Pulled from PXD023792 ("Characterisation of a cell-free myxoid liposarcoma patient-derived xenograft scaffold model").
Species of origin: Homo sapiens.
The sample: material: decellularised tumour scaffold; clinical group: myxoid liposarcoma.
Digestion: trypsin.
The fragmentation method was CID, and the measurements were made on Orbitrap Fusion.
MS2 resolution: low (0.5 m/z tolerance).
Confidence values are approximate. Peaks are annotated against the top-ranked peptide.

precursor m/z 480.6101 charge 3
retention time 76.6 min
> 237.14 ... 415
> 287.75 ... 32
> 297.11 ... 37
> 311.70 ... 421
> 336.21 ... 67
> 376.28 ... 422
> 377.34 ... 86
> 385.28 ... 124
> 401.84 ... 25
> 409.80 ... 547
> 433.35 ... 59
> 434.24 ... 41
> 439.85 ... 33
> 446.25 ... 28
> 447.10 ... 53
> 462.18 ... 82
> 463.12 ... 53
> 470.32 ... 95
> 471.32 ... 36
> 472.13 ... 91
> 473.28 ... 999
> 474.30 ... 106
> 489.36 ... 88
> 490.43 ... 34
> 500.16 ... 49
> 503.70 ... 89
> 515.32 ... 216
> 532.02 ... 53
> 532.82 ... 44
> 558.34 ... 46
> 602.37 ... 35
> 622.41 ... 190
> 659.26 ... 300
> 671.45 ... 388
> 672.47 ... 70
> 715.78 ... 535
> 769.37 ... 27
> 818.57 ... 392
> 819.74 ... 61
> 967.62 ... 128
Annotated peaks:
* 237.14 = y2++
* 311.70 = y3++
* 336.21 = b4++
* 376.28 = y1
* 377.34 = y1 isotope
* 385.28 = y4++
* 409.80 = b5++
* 473.28 = y2
* 474.30 = y2 isotope
* 558.34 = b3
* 622.41 = y3
* 671.45 = b4
* 672.47 = b4 isotope
* 769.37 = y4
* 818.57 = b5
* 819.74 = b5 isotope
* 967.62 = b6
ID: [TMT6plex]-QSLLFC[Methylthio]PK[TMT6plex], probability 99%
Modifications: a TMT 6/10/11-plex tag on the N-terminus, methylthio (MMTS) blocking on C6 and a TMT 6/10/11-plex tag on K8
Calculated mass: 1438.8082 Da
Precursor mass error: +0.2 ppm
Bonds covered: 5 of 7
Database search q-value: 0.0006
From protein: OCIA domain-containing protein 2 (OCIAD2, Q56VL3)
Location: 22-29
Organism: Homo sapiens